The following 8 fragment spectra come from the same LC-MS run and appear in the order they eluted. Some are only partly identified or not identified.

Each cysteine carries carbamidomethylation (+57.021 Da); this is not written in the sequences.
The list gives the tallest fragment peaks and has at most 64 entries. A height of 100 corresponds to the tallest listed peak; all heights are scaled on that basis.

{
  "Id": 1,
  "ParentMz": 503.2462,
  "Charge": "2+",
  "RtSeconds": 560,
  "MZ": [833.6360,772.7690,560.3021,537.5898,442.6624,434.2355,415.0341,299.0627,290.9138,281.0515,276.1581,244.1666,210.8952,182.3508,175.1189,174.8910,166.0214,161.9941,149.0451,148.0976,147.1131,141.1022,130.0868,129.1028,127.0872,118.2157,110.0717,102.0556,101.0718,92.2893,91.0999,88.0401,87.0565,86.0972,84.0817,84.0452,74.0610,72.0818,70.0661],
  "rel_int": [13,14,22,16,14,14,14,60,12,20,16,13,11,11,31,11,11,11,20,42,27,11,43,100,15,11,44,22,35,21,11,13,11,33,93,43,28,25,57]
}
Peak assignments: none made
Candidates, best first: unidentified

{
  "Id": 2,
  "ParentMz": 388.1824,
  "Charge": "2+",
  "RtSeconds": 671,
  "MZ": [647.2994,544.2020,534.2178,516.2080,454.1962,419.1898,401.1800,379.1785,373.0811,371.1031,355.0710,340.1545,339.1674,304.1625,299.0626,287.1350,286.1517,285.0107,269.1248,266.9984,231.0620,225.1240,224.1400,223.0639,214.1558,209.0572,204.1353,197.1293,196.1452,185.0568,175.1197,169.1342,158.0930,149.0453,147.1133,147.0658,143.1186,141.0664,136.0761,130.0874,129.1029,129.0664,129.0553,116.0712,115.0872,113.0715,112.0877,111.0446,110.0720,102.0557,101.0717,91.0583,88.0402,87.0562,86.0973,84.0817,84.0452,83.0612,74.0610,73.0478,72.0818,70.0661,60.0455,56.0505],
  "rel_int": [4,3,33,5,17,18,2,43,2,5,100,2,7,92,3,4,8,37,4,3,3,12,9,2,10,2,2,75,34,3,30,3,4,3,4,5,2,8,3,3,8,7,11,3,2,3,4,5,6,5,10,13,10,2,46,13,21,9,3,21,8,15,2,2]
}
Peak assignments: y1 +R (175.1197) | y3 +ED (419.1898) | y4 +D (534.2178) | y1-NH3 (158.0930) | y3-H2O (401.1800) | y4-H2O (516.2080) | b3-H2O (224.1400) | b4-H2O (339.1674) | a2 (143.1186) | a3 (214.1558) | precursor-H2O++ (379.1785) | imm. V (72.0818) | imm. E-H2O (84.0452) | imm. D (88.0402) | imm. E (102.0557) | imm. R-NH3 (112.0877)
Candidates, best first:
1. AVADEDR (0.30)
2. AVADDER (0.15)
These differ by one swap of neighbours.

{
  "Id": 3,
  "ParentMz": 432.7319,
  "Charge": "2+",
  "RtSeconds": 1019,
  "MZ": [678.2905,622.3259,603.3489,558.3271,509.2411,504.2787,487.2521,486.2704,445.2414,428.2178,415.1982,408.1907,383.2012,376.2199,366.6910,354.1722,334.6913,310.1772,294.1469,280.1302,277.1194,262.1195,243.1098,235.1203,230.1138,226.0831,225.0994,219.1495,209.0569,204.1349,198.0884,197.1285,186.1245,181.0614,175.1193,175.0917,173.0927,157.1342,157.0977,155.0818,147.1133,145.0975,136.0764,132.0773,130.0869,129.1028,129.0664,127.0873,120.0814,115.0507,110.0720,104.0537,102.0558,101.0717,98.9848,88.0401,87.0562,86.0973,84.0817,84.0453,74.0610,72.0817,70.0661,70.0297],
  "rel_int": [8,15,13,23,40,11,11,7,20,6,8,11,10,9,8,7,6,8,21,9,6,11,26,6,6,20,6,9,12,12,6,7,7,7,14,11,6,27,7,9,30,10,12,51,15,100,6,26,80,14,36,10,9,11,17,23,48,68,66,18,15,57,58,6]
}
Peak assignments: y1 +K (147.1133) | y3 +TQ (376.2199) | y4 +Q (504.2787) | y5 +V (603.3489) | b2 +GG (115.0507) | b3 +F (262.1195) | y1-H2O (129.1028) | y1-NH3 (130.0869) | y4-H2O (486.2704) | y4-NH3 (487.2521) | a2 (87.0562) | imm. V (72.0817) | imm. T (74.0610) | imm. Q-NH3 (84.0453) | imm. K-NH3 (84.0817) | imm. Q (101.0717) | imm. F (120.0814)
Candidates, best first:
1. GGFVQTQK (0.85)
Molecular formula: C38H61N11O12
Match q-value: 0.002

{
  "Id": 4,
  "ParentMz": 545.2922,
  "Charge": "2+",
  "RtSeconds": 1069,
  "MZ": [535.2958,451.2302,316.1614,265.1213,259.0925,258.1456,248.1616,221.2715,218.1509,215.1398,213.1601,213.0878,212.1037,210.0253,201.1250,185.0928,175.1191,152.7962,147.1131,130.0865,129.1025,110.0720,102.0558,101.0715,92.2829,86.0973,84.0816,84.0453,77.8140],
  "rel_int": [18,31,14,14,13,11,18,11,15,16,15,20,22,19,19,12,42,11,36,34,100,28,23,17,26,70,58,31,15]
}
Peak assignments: none made
Candidates, best first: no confident match

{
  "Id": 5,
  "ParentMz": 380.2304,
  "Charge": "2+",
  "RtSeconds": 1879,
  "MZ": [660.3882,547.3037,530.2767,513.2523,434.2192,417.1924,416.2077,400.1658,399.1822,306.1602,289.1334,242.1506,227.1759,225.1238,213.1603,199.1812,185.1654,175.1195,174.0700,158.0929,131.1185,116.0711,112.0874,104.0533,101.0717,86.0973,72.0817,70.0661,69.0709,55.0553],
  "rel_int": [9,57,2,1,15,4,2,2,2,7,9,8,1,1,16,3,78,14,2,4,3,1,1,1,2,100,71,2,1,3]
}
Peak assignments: none made
Candidates, best first: unassigned

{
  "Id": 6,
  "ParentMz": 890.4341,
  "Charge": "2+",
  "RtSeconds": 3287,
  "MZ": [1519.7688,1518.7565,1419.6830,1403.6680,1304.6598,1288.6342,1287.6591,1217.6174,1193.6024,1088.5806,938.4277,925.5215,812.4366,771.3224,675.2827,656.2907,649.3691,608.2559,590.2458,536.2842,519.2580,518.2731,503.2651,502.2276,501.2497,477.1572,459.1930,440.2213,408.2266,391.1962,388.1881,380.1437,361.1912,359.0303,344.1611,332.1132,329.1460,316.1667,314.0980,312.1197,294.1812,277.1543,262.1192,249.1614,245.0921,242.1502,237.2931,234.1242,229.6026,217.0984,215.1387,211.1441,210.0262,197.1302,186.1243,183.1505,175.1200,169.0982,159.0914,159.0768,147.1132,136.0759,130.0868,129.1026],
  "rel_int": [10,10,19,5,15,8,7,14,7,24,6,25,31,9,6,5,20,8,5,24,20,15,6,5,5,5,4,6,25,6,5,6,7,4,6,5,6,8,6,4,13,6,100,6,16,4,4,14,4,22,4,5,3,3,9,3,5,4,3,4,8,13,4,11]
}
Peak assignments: none made
Candidates, best first: no confident match

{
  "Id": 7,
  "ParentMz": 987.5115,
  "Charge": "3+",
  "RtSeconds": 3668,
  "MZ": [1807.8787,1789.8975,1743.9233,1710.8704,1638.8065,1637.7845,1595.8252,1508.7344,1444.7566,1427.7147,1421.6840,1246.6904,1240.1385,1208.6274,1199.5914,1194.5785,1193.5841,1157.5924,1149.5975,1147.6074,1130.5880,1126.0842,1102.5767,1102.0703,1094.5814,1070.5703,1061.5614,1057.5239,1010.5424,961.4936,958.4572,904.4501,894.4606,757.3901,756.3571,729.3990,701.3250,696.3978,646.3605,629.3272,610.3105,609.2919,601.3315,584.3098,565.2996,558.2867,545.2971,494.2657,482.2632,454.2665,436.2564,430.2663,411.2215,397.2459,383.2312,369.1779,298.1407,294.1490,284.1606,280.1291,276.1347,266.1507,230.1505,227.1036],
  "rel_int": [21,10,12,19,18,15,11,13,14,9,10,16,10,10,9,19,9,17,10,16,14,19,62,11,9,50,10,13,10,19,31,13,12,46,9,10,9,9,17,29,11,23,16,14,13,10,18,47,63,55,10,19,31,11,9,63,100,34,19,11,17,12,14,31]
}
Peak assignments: none made
Candidates, best first: unassigned
Some peaks fit a peptide that may have been co-isolated: APEALFQPSVLGLESGGIHVTTFNSIM[Oxidation]K [z=3] - y2 (294.1490) | b3 (298.1407) | b4 (369.1779) | b5 (482.2632) | y4 (494.2657) | b6 (629.3272) | b7 (757.3901)

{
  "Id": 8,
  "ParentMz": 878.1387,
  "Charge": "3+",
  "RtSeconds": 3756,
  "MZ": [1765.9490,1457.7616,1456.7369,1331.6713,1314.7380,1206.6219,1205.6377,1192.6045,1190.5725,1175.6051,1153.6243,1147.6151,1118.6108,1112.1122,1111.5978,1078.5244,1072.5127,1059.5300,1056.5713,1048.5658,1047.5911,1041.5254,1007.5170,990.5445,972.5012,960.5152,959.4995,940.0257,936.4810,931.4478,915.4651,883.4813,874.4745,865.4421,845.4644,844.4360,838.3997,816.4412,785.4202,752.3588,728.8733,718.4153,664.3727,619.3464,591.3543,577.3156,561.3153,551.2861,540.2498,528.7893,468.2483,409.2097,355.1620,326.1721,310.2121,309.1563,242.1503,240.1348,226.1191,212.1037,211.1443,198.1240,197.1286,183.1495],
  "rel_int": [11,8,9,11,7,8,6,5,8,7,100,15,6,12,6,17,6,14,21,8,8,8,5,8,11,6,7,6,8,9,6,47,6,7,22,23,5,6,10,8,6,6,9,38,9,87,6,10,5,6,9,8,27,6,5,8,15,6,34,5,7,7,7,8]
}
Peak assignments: none made
Candidates, best first: unknown

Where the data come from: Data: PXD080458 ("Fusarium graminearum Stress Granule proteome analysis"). Sample from Fusarium graminearum. Stress granule-enriched fraction separated by SDS-PAGE; bands excised and trypsin digested; EASY-nLC-1000 with PepMap C18, 90 min gradient; Q Exactive, positive mode, data-dependent top-10 HCD. Experimental condition: extract: stress granule-enriched fraction. Proteolysis: trypsin. MS/MS acquired on Q Exactive.